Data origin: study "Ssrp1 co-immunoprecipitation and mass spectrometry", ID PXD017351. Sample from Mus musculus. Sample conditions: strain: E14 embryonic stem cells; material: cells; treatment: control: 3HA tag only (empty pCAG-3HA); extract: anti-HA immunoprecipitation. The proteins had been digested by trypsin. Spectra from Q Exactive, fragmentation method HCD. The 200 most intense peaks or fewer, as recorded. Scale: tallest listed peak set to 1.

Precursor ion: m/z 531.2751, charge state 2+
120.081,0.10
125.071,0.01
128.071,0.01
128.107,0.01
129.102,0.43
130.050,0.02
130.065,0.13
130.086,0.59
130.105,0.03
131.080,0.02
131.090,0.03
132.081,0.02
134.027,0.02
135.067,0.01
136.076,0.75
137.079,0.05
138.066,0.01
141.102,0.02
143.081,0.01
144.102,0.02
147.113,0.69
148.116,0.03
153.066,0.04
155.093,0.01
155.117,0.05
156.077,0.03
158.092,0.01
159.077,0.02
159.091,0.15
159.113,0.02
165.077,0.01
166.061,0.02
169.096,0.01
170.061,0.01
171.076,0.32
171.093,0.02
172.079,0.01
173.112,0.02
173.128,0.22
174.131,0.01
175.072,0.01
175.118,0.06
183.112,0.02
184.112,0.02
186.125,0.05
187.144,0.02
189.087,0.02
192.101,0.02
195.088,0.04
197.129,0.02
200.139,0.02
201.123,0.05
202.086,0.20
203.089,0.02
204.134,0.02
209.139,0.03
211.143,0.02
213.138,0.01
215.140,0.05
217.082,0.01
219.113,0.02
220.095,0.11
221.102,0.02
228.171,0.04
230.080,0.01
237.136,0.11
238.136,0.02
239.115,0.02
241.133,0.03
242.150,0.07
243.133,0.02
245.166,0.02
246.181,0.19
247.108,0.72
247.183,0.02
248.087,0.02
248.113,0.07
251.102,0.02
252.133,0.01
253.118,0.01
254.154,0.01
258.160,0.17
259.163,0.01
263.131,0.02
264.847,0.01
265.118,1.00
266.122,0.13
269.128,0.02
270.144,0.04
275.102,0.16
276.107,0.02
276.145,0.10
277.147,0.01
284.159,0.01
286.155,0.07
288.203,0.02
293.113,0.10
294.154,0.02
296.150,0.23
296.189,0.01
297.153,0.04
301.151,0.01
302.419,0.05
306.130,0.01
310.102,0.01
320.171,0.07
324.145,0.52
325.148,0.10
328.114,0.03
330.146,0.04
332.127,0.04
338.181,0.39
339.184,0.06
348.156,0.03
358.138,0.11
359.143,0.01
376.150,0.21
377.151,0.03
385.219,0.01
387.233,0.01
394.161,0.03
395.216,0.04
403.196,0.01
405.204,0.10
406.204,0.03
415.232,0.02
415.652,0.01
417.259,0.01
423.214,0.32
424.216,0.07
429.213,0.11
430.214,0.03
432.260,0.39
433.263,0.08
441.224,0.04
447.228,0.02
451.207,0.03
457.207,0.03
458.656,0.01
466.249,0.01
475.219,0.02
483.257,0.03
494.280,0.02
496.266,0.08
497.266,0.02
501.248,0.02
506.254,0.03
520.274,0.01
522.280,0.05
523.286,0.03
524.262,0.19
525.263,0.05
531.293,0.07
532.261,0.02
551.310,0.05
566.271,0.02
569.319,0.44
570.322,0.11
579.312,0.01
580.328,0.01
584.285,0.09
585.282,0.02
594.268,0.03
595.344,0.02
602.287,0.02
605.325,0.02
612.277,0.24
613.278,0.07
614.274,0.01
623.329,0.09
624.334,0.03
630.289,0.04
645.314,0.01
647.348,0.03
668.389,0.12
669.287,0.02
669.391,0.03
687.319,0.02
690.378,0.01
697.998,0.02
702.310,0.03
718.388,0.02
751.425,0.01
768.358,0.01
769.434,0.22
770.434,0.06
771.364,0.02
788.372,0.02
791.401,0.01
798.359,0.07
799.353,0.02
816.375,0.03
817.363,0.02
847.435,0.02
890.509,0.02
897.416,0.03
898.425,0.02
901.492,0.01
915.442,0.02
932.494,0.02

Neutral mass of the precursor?
1060.536 Da = 2 × (m/z − 1.00728).

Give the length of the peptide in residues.
8 residues.

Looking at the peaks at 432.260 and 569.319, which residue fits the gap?
The two peaks differ by 137.059; this matches histidine (H), residue mass 137.059.

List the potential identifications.
DTYIHWVK
Confidence in the match: 0.90

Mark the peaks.
y1-H2O (129.10) | y1-NH3 (130.09) | y1-NH3 isotope (131.09) | Imm-Y (136.08) | Imm-Y isotope (137.08) | y1 (147.11) | y1 isotope (148.12) | Imm-W (159.09) | a2 (189.09) | b2 (217.08) | y2-H2O (228.17) | y2 (246.18) | y2 isotope (247.18) | y3-NH3 (415.23) | internal HWV (423.21) | internal HWV isotope (424.22) | y3 (432.26) | y3 isotope (433.26) | b4-H2O (475.22) | y4-H2O (551.31) | y4 (569.32) | y4 isotope (570.32) | b5-H2O (612.28) | b5-H2O isotope (613.28) | b5 (630.29) | b6-H2O (798.36) | b7-H2O (897.42) | b7-H2O isotope (898.43) | b7 (915.44)